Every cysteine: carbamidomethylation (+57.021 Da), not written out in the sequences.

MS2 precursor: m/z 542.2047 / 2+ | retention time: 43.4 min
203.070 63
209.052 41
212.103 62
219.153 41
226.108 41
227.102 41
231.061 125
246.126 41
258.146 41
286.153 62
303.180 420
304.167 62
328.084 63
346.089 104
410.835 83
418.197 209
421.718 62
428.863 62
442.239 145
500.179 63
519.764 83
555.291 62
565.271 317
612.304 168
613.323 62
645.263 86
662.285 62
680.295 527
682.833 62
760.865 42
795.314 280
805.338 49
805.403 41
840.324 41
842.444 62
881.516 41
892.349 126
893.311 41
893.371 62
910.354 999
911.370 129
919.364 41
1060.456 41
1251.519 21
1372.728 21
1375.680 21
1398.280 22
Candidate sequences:
- [Acetyl]-MDDDFDQR [high]
Modified residues: acetylation on the N-terminus
Molecular formula: C43H62N12O19S
Calculated mass: 1082.3975 Da
Precursor mass error: -2.4 ppm
Share of listed intensity explained: 61%
Bond coverage: 6 of 7
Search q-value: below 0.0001
Annotation:
231.06  internal-DD
286.15  y2-NH3
303.18  y2
346.09  internal-DDD
418.20  y3
565.27  y4
662.29  y5-H2O
680.30  y5
795.31  y6
892.35  y7-H2O
893.31  y7-NH3
910.35  y7

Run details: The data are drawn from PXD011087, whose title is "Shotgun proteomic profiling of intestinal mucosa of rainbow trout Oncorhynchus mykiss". Sample source (organism): Oncorhynchus mykiss. The sample: material: posterior intestinal mucosa; treatment: mock exposure (sterile tryptic soya broth); time: 3 days post exposure; extract: FASP tryptic digest. Proteolytic enzyme: trypsin. Mass spectrometer: TripleTOF 5600.